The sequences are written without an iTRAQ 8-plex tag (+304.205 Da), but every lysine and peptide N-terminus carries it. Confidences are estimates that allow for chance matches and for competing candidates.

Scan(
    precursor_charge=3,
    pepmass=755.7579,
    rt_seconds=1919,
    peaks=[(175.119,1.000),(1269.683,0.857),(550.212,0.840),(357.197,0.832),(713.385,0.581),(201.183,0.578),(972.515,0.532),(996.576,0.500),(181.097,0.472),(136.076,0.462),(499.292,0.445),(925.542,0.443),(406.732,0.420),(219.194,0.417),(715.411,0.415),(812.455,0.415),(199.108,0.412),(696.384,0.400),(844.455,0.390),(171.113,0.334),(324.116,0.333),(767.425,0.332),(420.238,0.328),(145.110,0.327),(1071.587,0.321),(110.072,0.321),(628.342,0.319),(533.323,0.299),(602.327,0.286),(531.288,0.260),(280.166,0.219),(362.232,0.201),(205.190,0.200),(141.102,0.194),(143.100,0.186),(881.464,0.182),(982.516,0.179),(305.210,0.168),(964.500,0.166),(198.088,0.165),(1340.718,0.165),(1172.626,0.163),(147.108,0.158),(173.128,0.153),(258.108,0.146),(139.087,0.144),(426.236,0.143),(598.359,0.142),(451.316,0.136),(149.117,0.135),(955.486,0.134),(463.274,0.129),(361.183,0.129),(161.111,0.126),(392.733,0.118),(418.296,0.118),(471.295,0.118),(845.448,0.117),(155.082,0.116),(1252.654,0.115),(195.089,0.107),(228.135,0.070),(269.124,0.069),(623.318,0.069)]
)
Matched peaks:
mz,ion
175.119,y1
531.288,y4
602.327,y5
715.411,y6
844.455,y7
972.515,y8
1071.587,y9
1172.626,y10
1269.683,y11
1340.718,y12
362.232,b1
499.292,b2
598.359,b3
713.385,b4
357.197,b4(2+)
812.455,b5
406.732,b5(2+)
925.542,b6
463.274,b6(2+)
996.576,b7
955.486,y8-17
1252.654,y11-17
767.425,b12-17(2+)
471.295,a2
171.113,int PT-28
181.097,int PT-18
199.108,int PT
228.135,int VQ
258.108,int QE
426.236,int PTVQ
110.072,imm. H
305.210,cleaved tag
Shortlist:
1) GHVDVLAPTVQELANLER	secure
Modifications: only the fixed ones
Formula: C92[13C]7H165N28[15N]O31
Explained intensity: 60%
Stretches of unproven order: N15-E17

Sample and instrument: The sample was obtained from Acanthochromis polyacanthus. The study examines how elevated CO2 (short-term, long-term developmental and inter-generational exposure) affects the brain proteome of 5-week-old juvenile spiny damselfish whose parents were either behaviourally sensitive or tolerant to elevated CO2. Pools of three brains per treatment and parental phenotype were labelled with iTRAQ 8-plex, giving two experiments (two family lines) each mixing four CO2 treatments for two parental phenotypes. Sample conditions: material: whole brain; time: juvenile, 5 weeks old; extract: protein, tryptic peptides, SCX fractionated; mixed channels: control and elevated CO2 (short-term, long-term, inter-generational) for sensitive and tolerant parental phenotypes. The proteins underwent trypsin digestion. Data were collected on Q Exactive HF.